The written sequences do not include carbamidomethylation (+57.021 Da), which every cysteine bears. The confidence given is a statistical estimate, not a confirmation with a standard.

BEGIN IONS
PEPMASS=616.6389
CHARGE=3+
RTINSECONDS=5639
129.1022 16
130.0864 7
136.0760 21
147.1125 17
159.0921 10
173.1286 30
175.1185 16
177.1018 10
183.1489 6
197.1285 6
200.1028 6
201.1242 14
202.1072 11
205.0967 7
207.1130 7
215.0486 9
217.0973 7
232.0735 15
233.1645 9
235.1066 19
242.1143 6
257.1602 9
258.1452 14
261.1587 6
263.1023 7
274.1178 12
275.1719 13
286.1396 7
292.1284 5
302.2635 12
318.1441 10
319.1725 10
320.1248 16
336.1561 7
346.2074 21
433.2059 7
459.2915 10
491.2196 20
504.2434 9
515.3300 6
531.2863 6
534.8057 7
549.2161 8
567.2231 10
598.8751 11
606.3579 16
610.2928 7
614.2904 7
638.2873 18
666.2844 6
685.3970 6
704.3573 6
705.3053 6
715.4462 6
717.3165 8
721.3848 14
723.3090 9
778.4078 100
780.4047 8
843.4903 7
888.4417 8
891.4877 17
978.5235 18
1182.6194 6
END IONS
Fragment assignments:
  147.1125 y1
  275.1719 y2
  346.2074 y3
  459.2915 y4
  606.3579 y5
  721.3848 y6
  778.4078 y7
  891.4877 y8
  978.5235 y9
  1182.6194 y11
  232.0735 b2
  567.2231 b5
  666.2844 b6
  723.3090 b7
  129.1022 y1-18
  130.0864 y1-17
  257.1602 y2-18
  258.1452 y2-17
  704.3573 y6-17
  549.2161 b5-18
  705.3053 b7-18
  173.1286 internal SI-28
  177.1018 internal GF-28
  200.1028 internal AQ
  201.1242 internal SI
  205.0967 internal GF
  207.1130 internal SF-28
  217.0973 internal SF-18
  233.1645 internal FL-28
  235.1066 internal SF
  261.1587 internal FL
  263.1023 internal DF
  274.1178 internal GFS-18
  286.1396 internal IGD
  292.1284 internal GFS
  318.1441 internal TSF-18
  320.1248 internal GDF
  336.1561 internal TSF
  433.2059 internal IGDF
Call: ACTSFVGFSIGDFLAQK
Match confidence: 0.99
Close rivals: nothing close
Mods: only the fixed ones; Molecular formula: C84H126N20O25S; Bonds covered: 13 of 16; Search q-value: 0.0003; Protein: Uncharacterized protein (Esi_0010_0105, D8LC10); Neutral mass: 1846.895 Da

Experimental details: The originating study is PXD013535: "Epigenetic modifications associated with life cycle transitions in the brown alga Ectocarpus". Species of origin: Ectocarpus siliculosus. The sample: strain: Ec32; material: histones from isolated nuclei; extract: acid-extracted histones, SDS-PAGE gel band, protease digest. Peptides were generated by digestion with trypsin. These are HCD spectra acquired on Q Exactive HF-X.